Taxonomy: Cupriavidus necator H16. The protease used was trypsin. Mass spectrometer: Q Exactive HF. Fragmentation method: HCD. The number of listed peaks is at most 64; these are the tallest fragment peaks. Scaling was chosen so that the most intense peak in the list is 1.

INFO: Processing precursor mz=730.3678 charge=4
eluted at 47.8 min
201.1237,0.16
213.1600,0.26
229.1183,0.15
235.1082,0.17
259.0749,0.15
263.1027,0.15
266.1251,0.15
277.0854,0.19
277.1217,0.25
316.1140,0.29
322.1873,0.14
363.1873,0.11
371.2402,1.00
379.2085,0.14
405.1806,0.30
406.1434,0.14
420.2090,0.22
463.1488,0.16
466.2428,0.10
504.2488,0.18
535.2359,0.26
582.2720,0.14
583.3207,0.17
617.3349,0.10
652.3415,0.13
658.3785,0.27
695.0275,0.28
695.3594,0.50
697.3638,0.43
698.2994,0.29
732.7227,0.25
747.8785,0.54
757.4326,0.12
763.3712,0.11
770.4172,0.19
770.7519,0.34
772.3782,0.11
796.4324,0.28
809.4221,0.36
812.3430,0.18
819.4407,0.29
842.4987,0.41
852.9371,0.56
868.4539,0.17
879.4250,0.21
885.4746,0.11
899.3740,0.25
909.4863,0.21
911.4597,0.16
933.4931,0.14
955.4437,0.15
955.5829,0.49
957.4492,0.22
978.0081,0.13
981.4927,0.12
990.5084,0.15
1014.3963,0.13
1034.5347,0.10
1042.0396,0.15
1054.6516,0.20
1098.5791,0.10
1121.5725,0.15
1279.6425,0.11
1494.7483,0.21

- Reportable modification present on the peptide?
  Reportable modification: yes; oxidation on M4.

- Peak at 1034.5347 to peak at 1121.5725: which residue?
  The observed gap, 87.0378, agrees with the residue mass of serine (S), 87.0320.

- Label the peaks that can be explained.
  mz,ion
371.24,y3+
583.32,y5+
697.36,y6+
796.43,y7+
933.49,y8+
1034.53,y9+
1121.57,y10+
1279.64,y12+
809.42,y15++
852.94,y16++
909.49,y17++
978.01,y18++
652.34,y18+++
1042.04,y20++
695.03,y20+++
1098.58,y21++
732.72,y21+++
770.42,y22+++
819.44,y23+++
868.45,y24+++
911.46,y25+++
316.11,b3+
463.15,b4+
201.12,int. IS
259.07,int. EM[+15.9949]-H2O
266.13,int. GAH
277.09,int. EM[+15.9949]
322.19,int. AHI
379.21,int. IGAH
695.36,y20+++ M+1
770.75,y22+++ M+1

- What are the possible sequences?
    DAEM[+15.9949]FLIGAHISPLQSASTHVNPDPVR, 99%